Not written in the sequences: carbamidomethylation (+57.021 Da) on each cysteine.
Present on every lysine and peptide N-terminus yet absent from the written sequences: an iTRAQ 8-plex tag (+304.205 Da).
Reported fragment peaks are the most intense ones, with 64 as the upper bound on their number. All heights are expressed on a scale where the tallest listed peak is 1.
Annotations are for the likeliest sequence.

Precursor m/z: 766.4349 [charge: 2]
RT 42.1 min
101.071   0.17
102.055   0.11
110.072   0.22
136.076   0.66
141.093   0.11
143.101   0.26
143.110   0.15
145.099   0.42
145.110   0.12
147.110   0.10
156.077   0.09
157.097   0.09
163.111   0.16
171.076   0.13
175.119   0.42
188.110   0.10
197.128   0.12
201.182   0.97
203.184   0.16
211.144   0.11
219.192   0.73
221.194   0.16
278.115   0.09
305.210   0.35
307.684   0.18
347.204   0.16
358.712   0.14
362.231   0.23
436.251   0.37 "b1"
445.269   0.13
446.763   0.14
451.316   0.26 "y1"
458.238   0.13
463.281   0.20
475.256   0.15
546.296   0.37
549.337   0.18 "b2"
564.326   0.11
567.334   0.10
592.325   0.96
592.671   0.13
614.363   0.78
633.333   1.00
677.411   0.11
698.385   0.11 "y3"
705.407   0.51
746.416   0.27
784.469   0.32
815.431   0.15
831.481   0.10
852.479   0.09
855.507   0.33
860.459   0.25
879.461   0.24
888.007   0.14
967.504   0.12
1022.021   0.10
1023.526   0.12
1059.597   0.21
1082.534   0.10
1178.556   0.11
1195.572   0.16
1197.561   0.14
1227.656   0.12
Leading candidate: MIWVSCK
Posterior probability: 90%
Alternative assignments: -
Chemical formula: C55[13C]14H114N16[15N]2O16S2
Error: +2.6 ppm
Share of listed intensity explained: 6%
Cleavages seen: 4 of 6
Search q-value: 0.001
Measured neutral mass: 1530.855 Da
Stretches of unproven order: W3-V4, S5-C6

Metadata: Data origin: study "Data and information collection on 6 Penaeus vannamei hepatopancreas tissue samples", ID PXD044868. This sample is of Penaeus vannamei origin. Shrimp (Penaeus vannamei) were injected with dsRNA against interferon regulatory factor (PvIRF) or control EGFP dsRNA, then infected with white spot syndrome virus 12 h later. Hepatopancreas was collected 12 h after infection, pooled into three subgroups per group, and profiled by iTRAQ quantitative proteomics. Sample details: material: hepatopancreas; treatment: white spot syndrome virus infection; time: 12 h post infection. The proteins underwent trypsin digestion. Analysis was carried out on Q Exactive HF.